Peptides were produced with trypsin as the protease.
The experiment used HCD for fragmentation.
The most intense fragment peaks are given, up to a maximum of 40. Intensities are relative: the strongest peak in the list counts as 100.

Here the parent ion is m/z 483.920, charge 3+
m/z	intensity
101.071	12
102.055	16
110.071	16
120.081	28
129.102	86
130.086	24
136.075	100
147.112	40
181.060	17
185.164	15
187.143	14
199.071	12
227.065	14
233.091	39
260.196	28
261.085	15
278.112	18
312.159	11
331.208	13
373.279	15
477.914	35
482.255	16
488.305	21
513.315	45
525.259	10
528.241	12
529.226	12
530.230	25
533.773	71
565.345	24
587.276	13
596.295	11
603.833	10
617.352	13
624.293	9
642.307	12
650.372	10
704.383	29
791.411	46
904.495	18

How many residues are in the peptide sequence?
13 residues long.

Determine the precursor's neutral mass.
From (m/z − 1.00728) × 3 we get 1448.738 Da.

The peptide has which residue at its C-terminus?
Lysine (K)

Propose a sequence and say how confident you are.
QDSSKLSSEDILK - 99%

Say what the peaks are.
147.11  y1 +K
260.20  y2 +L
373.28  y3 +I
187.14  y3^2
488.31  y4 +D
617.35  y5 +E
704.38  y6 +S
791.41  y7 +S
904.50  y8 +L
603.83  y11^2 +SSK
129.10  y1-18
130.09  y1-17
227.07  b2-17
528.24  b5-18
529.23  b5-17
642.31  b6-17
530.23  b10-18^2
101.07  a1
477.91  p-18^3
102.06  imm(E)

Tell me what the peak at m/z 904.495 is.
m/z 904.495 is labelled y8, which refers to the last 8 residues (LSSEDILK), charge 1+.

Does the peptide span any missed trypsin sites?
Cleavage did not occur after K5; the total is 1.

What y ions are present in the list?
y1, y2, y3, y4, y5, y6, y7, y8 and y11.

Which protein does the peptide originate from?
Dedicator of cytokinesis protein 11 (DOCK11, Q5JSL3), residues 554 to 566.